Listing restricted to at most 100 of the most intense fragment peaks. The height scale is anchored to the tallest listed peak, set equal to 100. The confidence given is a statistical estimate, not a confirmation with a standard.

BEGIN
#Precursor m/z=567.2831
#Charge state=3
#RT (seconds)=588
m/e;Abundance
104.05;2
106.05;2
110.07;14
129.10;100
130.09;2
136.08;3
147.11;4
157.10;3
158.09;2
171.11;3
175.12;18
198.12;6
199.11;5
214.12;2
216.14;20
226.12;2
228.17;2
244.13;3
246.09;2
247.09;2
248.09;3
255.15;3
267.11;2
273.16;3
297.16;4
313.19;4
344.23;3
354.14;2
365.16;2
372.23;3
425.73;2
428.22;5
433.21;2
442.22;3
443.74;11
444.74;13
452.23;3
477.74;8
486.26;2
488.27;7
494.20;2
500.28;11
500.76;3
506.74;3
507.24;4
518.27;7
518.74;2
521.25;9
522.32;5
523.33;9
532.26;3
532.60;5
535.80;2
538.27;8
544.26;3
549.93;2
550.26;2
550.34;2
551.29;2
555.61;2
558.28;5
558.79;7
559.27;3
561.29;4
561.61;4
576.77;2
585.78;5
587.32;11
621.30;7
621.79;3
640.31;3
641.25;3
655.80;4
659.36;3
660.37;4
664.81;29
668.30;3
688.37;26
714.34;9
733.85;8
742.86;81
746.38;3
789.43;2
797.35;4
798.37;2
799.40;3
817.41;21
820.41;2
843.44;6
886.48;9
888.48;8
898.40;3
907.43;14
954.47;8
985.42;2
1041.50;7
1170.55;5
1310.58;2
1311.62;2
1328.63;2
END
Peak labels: 175.12 (y1 +R), 500.28 (y4 +PLD), 587.32 (y5 +S), 688.37 (y6 +T), 817.41 (y7 +E), 954.47 (y8 +H), 477.74 (y8^2), 1041.50 (y9 +S), 521.25 (y9^2), 1170.55 (y10 +E), 585.78 (y10^2), 621.30 (y11^2 +A), 1328.63 (y12 +S), 664.81 (y12^2), 714.34 (y13^2 +V), 742.86 (y14^2 +G), 538.27 (y15^3 +K), 216.14 (b2 +SK), 273.16 (b3 +G), 372.23 (b4 +V), 746.38 (b8), 442.22 (b9^2 +H), 506.74 (b10^2 +E), 158.09 (y1-NH3), 799.40 (y7-H2O), 576.77 (y10-H2O^2), 1310.58 (y12-H2O), 655.80 (y12-H2O^2), 733.85 (y14-H2O^2), 198.12 (b2-H2O), 199.11 (b2-NH3), 255.15 (b3-H2O), 433.21 (b9-H2O^2), 640.31 (b13-H2O^2), 344.23 (a4), 561.29 (prec-H2O^3), 561.61 (prec-NH3^3), 129.10 (GV-CO internal), 157.10 (GV internal), 226.12 (GVS-H2O internal), 244.13 (GVS internal), 267.11 (HE internal), 354.14 (ESH internal), 110.07 (imm H)
ID: SKGVSAESHETSPLDR [0.99]
Monoisotopic mass: 1698.8173 Da; Mass error: +6.0 ppm; Bond coverage: 13 of 15; Protein match: Cyclic pyranopterin monophosphate synthase (moaC, A0A0H3ABA7); Position in protein: 17-32; Organism: Nitratidesulfovibrio vulgaris; Precursor neutral mass: 1698.827 Da

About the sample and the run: Organisms in this study: Nitratidesulfovibrio vulgaris str. Hildenborough and Methanococcus maripaludis S2. Sample details: material: whole cells; medium: CCMA medium, anaerobic, 37 °C; time: stationary phase. Digestion protease: trypsin. Run on Orbitrap Exploris 480, fragmented with HCD.